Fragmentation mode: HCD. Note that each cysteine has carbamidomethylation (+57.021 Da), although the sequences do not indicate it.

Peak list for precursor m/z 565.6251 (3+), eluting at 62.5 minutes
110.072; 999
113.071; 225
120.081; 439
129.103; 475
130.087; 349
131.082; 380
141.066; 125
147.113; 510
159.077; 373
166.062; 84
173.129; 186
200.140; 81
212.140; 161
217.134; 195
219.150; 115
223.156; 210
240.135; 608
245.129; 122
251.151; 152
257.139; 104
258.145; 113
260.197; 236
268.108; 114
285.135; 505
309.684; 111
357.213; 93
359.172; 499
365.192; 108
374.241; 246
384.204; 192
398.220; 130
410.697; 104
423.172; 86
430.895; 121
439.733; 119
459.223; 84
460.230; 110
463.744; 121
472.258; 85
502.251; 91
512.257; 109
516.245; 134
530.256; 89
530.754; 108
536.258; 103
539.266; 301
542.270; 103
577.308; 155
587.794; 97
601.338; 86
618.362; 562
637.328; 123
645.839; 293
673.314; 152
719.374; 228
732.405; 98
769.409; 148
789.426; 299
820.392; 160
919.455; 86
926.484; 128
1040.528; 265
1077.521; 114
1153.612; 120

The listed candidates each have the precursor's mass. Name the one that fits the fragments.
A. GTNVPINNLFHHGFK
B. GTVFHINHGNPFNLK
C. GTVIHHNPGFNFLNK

Result: B, GTVFHINHGNPFNLK. Count the b and y ions that match: 2 for A, 20 for B and 7 for C.

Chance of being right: 0.90
Labelled peaks:
mz,ion
110.072,imm(H)
120.081,imm(F)
129.103,y1-H2O
130.087,y1-NH3
131.082,a2
141.066,b2-H2O
147.113,y1
159.077,b2
217.134,int. PF-CO
223.156,int. HI-CO
240.135,b3-H2O
245.129,int. PF
251.151,int. HI
257.139,int. FH-CO
258.145,b3
260.197,y2
285.135,int. FH
309.684,y5^2+
357.213,y3-NH3
359.172,int. NPF
365.192,int. HIN
374.241,y3
384.204,int. VFH
398.220,int. FHI
423.172,int. NHGN
463.744,y8^2+
472.258,int. PFNL
502.251,int. HINH
512.257,y9-NH3^2+
530.256,b10-H2O^2+
530.754,b10-NH3^2+
539.266,b10^2+
542.270,b5
577.308,y10^2+
587.794,b11^2+
601.338,y5-NH3
618.362,y5
637.328,y11-NH3^2+
645.839,y11^2+
719.374,y12^2+
732.405,y6
789.426,y7
926.484,y8
1040.528,y9
1077.521,b10
1153.612,y10